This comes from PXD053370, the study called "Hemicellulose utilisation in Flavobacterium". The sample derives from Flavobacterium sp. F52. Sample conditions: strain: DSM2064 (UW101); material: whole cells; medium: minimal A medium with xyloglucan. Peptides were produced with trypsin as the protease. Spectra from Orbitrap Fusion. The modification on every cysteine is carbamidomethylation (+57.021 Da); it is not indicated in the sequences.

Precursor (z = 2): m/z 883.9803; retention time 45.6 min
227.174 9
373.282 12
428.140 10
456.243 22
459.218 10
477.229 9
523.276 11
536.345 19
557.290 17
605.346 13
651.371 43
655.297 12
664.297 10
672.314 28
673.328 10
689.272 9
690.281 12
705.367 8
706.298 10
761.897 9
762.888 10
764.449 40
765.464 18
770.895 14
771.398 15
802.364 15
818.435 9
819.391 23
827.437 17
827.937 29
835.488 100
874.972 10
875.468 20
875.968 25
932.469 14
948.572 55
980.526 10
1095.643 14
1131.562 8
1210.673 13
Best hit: ILNDTDFLAIDYLLK - confident
Modified residues: none
Chemical formula: C83H131N17O25
Mass error: -2.4 ppm
Observed mass: 1765.946 Da
Fragment annotation:
227.174 9 "b2"
373.282 12 "y3"
428.140 10 "none"
456.243 22 "b4"
459.218 10 "none"
477.229 9 "TDFL internal"
523.276 11 "none"
536.345 19 "y4"
557.290 17 "b5"
605.346 13 "none"
651.371 43 "y5"
655.297 12 "b6-NH3"
664.297 10 "none"
672.314 28 "b6"
673.328 10 "none"
689.272 9 "none"
690.281 12 "none"
705.367 8 "y12-NH3(2+)"
706.298 10 "none"
761.897 9 "y13-H2O(2+)"
762.888 10 "none"
764.449 40 "y6"
765.464 18 "none"
770.895 14 "y13(2+)"
771.398 15 "y13(2+)+i"
802.364 15 "b7-NH3"
818.435 9 "y14-H2O(2+)"
819.391 23 "b7"
827.437 17 "y14(2+)"
827.937 29 "y14(2+)+i"
835.488 100 "y7"
874.972 10 "precursor-H2O(2+)"
875.468 20 "precursor-NH3(2+)"
875.968 25 "precursor-NH3(2+)+i"
932.469 14 "b8"
948.572 55 "y8"
980.526 10 "none"
1095.643 14 "y9"
1131.562 8 "none"
1210.673 13 "y10"